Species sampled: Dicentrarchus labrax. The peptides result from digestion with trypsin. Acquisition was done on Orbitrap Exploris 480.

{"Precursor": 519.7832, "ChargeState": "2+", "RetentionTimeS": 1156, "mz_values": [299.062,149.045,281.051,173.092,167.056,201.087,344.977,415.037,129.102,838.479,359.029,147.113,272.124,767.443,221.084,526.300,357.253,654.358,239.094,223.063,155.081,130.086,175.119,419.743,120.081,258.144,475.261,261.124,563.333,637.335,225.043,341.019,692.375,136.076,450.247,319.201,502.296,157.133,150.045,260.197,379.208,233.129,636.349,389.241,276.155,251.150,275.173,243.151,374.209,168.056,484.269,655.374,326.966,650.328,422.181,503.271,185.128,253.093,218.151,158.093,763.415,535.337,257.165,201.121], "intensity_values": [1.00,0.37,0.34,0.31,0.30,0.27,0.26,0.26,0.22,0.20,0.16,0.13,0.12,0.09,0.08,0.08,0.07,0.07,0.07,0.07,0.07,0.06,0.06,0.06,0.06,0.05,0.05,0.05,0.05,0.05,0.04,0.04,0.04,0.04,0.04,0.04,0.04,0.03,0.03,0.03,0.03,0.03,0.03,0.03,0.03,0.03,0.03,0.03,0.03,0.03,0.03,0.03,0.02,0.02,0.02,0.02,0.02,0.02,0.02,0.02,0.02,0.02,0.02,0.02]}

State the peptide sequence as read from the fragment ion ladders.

Taking the precursor at m/z 519.7832 with its charge of 2+, we get a neutral mass of 1037.552 Da.

Start at 19.018 (water plus a proton) and follow the y series from the C-terminus:
y1 147.113: +128.095 = K
y2 276.155: +129.042 = a gap consistent with E
y3 389.241: +113.086 = L/I
y4 526.300: +137.059 = H
y5 654.358: +128.058 = Q
y6 767.443: +113.085 = L/I
y7 838.479: +71.036 = A
Last y ion to whole peptide (MH+): 200.08 = a gap (could be A + E, in either order)

The b-ion series, read from the N-terminus, with a start of 1.007 (one proton):
b2 201.087: +200.080 = a gap (could be A + E, in either order)
b3 272.124: +71.037 = A
b? 650.328: +378.204 = unidentified residues
b? 763.415: +113.087 = L/I
Between the last b ion and the whole peptide (MH+ - H2O): 257.13 = a gap (could be A + W, or E + K, or R + T, in either order)

Reading, N- to C-terminus: [200.080 Da]ALQHL[129.042 Da]K (unresolved stretches are given as masses). L = Leu or Ile.

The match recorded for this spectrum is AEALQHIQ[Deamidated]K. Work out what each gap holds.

AE accounts for the 200.080 gap (calc. 200.080).
Q[Deamidated] accounts for the 129.042 gap (calc. 129.043).
Calculated mass 1037.551 Da; observed 1037.552 Da.

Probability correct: 98%
Ion assignments: y1-H2O = 129.10 | y1-NH3 = 130.09 | y1 = 147.11 | a2 = 173.09 | b2 = 201.09 | y2-H2O = 258.14 | b3 = 272.12 | y2 = 276.16 | internal LQH = 379.21 | y3 = 389.24 | y7++ = 419.74 | internal ALQH = 450.25 | y8-H2O++ = 475.26 | y8++ = 484.27 | y4 = 526.30 | y5-NH3 = 637.34 | b6 = 650.33 | y5 = 654.36 | b7 = 763.42 | y6 = 767.44 | y7 = 838.48